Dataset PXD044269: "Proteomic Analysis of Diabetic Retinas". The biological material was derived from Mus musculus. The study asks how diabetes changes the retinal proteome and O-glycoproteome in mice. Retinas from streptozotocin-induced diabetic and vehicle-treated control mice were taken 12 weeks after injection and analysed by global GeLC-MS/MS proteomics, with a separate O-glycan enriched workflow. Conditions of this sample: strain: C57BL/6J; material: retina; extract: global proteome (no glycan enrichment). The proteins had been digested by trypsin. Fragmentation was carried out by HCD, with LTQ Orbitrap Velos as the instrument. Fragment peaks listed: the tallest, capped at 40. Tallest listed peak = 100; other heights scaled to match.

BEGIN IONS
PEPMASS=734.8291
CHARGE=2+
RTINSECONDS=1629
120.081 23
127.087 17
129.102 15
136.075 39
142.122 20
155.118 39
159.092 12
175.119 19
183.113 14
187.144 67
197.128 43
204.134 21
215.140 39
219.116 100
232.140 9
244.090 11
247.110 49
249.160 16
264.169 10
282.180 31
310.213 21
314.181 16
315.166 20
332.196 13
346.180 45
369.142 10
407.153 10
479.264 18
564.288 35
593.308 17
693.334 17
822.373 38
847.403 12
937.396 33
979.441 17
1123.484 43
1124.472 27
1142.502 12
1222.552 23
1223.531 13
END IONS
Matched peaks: 120.081 Imm-F | 159.092 Imm-W | 175.119 y1+ | 183.113 b2-CH4SO+ | 219.116 a2+ | 232.140 y2+ | 247.110 b2+ | 282.180 b3-CH4SO+ | 346.180 b3+ | 564.288 y5+ | 693.334 y6+ | 822.373 y7+ | 937.396 y8+ | 1123.484 y9+ | 1222.552 y10+
Hits:
1. M(+15.99)VVWDEEGFQGR (confident)
Formula: C64H93N17O21S; Precursor error: -1.1 ppm; Cleavages seen: 8 of 11; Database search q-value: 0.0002; Protein: Beta-crystallin A4 (Cryba4, Q9JJV0); Order taken from the database: M1-V2, G8-Q10